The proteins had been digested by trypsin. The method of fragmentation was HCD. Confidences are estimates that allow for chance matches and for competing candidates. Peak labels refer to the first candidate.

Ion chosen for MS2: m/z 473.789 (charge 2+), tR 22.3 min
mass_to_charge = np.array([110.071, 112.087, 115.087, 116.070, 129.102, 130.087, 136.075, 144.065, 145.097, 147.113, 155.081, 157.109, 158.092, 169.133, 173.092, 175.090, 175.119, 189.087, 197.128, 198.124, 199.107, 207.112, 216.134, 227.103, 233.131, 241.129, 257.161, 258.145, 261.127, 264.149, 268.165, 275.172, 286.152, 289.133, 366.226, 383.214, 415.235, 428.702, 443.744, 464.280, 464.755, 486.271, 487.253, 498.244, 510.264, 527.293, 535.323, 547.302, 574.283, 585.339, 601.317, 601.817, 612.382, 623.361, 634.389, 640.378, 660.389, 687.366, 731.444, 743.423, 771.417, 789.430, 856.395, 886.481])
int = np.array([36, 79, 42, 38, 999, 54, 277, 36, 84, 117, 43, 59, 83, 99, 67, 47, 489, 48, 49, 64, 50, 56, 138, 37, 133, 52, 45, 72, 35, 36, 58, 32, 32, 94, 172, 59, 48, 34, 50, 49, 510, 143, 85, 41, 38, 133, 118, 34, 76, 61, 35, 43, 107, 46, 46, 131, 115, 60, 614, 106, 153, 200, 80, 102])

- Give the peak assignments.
  y1 147.113, y5 535.323, y5 2+ 268.165, y6 634.389, y7 731.444, y7 2+ 366.226, b2 216.134, y1-H2O 129.102, y1-NH3 130.087, b2-H2O 198.124, b2-NH3 199.107, PVAF internal 415.235, PVAFA internal 486.271, PVAFAV internal 585.339

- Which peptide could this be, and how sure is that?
  * SKPVAFAVK [confident, 98%]

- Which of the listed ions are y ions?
  y1, y5, y6 and y7.